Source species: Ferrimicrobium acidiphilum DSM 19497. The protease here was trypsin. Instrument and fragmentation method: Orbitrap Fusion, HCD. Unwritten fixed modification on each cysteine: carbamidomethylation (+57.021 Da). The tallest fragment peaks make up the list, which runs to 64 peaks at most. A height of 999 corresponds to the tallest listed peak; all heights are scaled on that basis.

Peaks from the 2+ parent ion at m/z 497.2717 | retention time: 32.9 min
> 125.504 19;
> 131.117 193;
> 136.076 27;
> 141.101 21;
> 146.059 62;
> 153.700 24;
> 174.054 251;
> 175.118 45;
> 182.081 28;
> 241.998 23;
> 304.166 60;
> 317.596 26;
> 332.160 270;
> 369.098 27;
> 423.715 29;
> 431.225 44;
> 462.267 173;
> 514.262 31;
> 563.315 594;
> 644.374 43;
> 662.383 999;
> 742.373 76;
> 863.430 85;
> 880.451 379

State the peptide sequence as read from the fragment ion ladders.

From precursor m/z 497.2717 and charge 2+, the neutral mass comes to 992.529 Da.

Reading the y ions from the C-terminus, with water plus a proton (19.018) as the start:
y1 175.118: +156.100 = R
y 462.267: +287.149 = a gap, perhaps M + R
y 563.315: +101.048 = T
y 662.383: +99.068 = V
y 880.451: +218.068 = a gap, perhaps A + M(+15.99), or M + S
Gap between the last y ion and the whole peptide (MH+): 113.09 = L/I

b series | from N-terminus | start H+ (1.007):
b 332.160: +331.153 = an open gap
b 431.225: +99.065 = V

From these steps alone: L[218.068 Da]VT[287.149 Da]R. Each L may be isoleucine.

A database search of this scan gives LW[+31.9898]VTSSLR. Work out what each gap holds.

218.068: W[+31.9898], 218.069 by calculation
287.149: SSL, 287.148 by calculation
The whole peptide comes to 992.529 Da, against 992.529 measured.

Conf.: probable, 90%
Peak annotations:
ion	m/z
y6	662.383
y5	563.315
y7	880.451
b2	332.160
y4	462.267
y7-NH3	863.430
a2	304.166
y1	175.118
b3	431.225
y6-H2O	644.374
b4-H2O	514.262